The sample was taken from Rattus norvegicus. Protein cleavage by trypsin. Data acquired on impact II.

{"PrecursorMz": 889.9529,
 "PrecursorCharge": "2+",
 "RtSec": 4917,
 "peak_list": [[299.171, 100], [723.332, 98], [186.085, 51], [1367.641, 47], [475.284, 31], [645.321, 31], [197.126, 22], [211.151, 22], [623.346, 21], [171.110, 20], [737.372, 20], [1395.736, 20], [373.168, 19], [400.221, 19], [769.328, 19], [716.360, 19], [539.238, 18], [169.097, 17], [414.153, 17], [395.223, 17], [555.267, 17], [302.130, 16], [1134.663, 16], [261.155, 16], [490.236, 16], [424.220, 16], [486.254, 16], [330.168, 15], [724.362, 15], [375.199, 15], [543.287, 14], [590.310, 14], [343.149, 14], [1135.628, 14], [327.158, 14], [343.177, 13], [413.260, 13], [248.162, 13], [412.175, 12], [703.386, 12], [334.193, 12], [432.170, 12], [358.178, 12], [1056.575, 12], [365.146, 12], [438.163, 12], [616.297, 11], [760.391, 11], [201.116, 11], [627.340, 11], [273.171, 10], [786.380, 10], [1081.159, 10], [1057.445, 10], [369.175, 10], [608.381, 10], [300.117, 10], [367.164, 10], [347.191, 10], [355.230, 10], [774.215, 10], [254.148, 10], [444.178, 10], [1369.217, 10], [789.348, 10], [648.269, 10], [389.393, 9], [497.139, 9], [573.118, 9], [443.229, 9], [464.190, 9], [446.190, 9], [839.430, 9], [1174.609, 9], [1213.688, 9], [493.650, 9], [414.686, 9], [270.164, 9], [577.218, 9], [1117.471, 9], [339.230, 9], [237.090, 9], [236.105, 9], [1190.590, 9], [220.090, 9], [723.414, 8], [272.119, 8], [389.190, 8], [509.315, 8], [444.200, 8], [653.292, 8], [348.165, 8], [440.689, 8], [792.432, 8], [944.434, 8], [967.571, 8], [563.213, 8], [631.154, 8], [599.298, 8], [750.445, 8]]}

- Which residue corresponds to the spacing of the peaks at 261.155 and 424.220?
  Taking the difference yields 163.065, in agreement with tyrosine (Y), residue mass 163.063.

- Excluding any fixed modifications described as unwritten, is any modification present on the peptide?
  The answer is no.

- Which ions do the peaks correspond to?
  186.085  b2
261.155  y2
299.171  b3
300.117  internal-DPS
395.223  b4-NH3
424.220  y3
446.190  y8-H2O++
509.315  b5
539.238  y4
645.321  internal-PLTFAD
723.332  y6
1056.575  b10
1135.628  b11-H2O
1367.641  y12

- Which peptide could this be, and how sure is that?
  QGLLPLTFADPSDYNK (high, 99%)

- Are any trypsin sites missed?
  Zero.

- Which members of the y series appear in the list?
  y2, y3, y4, y6 and y12.

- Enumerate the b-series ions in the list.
  b2, b3, b5 and b10.

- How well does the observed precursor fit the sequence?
  Calculated m/z: 889.9516; error: +1.5 ppm.